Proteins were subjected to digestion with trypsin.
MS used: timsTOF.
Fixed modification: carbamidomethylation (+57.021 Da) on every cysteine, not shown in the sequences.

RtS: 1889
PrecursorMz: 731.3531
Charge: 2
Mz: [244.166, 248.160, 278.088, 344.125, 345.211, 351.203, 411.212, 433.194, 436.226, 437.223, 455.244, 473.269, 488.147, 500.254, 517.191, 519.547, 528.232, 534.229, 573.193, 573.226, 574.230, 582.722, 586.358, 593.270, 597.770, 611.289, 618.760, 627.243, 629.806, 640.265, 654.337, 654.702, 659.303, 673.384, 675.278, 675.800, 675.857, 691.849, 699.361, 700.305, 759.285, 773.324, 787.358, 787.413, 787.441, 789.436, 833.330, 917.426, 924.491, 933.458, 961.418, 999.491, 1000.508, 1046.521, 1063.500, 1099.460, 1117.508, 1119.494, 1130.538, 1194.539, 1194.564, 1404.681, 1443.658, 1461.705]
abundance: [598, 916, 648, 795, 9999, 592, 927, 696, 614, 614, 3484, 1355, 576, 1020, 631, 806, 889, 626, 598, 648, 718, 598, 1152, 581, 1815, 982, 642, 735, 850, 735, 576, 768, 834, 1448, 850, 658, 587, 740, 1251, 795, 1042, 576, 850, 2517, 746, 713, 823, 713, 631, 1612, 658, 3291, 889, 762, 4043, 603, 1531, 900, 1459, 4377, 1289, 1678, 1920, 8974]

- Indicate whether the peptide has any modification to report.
  Affirmative: oxidation on M6.

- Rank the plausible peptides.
  GPIMEM[Oxidation]NSIQPTK
How sure: confident

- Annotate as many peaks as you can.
  y2 = 248.16, y3 = 345.21, y4 = 473.27, y5 = 586.36, y6 = 673.38, y7 = 787.44, y9 = 1063.50, y10 = 1194.54, y10 2+ = 597.77, y12 = 1404.68, b6 = 675.28, b10 = 1117.51, y8-NH3 = 917.43, y10-CH4SO = 1130.54, precursor = 1461.71

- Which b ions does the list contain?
  b6 and b10.

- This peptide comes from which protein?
  Solute carrier family 2, facilitated glucose transporter member 3 (SLC2A3, P58352), residues 478 to 490.

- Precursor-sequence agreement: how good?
  Computed m/z 731.3574, giving -5.9 ppm error.

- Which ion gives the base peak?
  m/z 345.211 is due to y3, that is, the last 3 residues (PTK), charge 1+.